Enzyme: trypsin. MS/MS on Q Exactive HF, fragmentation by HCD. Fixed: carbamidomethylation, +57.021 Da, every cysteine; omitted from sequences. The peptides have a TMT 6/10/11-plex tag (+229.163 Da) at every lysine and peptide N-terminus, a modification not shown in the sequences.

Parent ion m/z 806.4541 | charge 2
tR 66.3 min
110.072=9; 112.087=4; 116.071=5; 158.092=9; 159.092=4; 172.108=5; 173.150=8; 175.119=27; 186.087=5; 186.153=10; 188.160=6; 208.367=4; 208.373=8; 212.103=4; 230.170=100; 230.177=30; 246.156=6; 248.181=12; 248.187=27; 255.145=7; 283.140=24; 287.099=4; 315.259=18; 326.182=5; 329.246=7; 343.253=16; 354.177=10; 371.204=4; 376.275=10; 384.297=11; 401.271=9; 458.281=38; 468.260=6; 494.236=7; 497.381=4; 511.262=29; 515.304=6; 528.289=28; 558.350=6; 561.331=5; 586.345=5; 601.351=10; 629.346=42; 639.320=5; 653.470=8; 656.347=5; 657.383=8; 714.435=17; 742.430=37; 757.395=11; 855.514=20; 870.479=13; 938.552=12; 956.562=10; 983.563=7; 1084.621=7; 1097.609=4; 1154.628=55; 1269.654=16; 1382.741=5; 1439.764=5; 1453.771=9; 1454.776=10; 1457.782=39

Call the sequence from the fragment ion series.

The precursor's neutral mass is 1610.894 Da, given m/z 806.4541 and charge 2+.

Stepping through the y ions from the C-terminus, beginning from water plus a proton (19.018):
y1 175.119: +156.101 = R
y2 246.156: +71.037 = A
y? 528.289: +282.133 = an unassigned stretch
y? 656.347: +128.058 = Q
y? 757.395: +101.048 = T
y? 870.479: +113.084 = L/I
y? 983.563: +113.084 = L/I
y? 1097.609: +114.046 = N
y? 1154.628: +57.019 = G
y? 1269.654: +115.026 = D
Final y -> MH+: 342.25 = L/I with the terminal +229.16

b ions in order from the N-terminus, measured from a proton (1.007):
b1 343.253: +342.246 = L/I with the terminal +229.16
b2 458.281: +115.028 = D
b3 515.304: +57.023 = G
b4 629.346: +114.042 = N
b5 742.430: +113.084 = L/I
b6 855.514: +113.084 = L/I
b7 956.562: +101.048 = T
b8 1084.621: +128.059 = Q

These steps get as far as LDGNLLTQ(282.133 Da)AR, leaving the gaps open. L = Leu or Ile.

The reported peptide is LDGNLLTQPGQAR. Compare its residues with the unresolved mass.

Gap 282.133 -> PGQ (282.133)
The whole peptide comes to 1610.894 Da, against 1610.894 measured.

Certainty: confident
Fragment matches: R-17 immonium 112.087, y1-17 158.092, y1 175.119, internal GQ 186.087, tag ion 230.170, y2 246.156, internal QPG 283.140, internal DGN 287.099, a1 315.259, b1 343.253, internal PGQA 354.177, b2 458.281, y5-17 511.262, b3 515.304, y5 528.289, a4 601.351, b4 629.346, y6-17 639.320, y6 656.347, a5 714.435, b5 742.430, y7 757.395, b6 855.514, y8 870.479, b7-18 938.552, b7 956.562, y9 983.563, b8 1084.621, y10 1097.609, y11 1154.628, y12 1269.654